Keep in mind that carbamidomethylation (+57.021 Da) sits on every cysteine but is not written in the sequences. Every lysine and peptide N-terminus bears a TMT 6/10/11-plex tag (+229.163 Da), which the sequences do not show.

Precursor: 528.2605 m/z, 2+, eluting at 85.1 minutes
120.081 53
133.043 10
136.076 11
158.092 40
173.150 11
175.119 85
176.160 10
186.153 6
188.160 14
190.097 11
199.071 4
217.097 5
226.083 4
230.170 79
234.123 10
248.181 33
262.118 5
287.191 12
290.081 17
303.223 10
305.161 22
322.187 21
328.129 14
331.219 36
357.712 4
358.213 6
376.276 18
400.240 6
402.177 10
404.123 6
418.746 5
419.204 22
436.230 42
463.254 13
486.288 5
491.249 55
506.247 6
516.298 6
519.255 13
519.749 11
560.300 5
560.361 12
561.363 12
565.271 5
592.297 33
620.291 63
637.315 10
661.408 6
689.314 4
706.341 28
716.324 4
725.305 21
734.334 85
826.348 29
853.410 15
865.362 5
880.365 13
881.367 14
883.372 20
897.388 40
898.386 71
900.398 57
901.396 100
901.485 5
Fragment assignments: y1+ (175.119) | y2+ (322.187) | y4+ (436.230) | y5+ (565.271) | y6+ (725.305) | b1+ (331.219) | b2+ (491.249) | b3+ (620.291) | b5+ (734.334) | y1-NH3+ (158.092) | y2-NH3+ (305.161) | y4-NH3+ (419.204) | b5-H2O+ (716.324) | a1+ (303.223) | a2+ (463.254) | a3+ (592.297) | a5+ (706.341) | parent-H2O++ (519.255) | parent-NH3++ (519.749) | GGF internal (262.118) | CE internal (290.081) | CEGG internal (404.123) | Imm-F (120.081) | Imm-C(cam) (133.043) | intact tag (230.170)
Top hit: TCEGGFR
Posterior probability: 0.90
Other contenders: none in contention
PTMs: only the fixed ones; Theoretical neutral mass: 1054.5069 Da; Mass error: -0.4 ppm; Intensity explained: 55%; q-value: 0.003; Protein: Complement factor H (CFH, P08603); Residues: 900-906; Protein's organism: Homo sapiens; Observed mass: 1054.506 Da; Termini: one end was not made by the enzyme; Residues whose order the peaks leave open: none

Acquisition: The analysed material came from Homo sapiens. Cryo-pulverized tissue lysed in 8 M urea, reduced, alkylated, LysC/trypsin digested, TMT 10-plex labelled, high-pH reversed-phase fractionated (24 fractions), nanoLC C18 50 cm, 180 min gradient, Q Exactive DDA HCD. Digestion: trypsin. Acquisition: HCD on Q Exactive.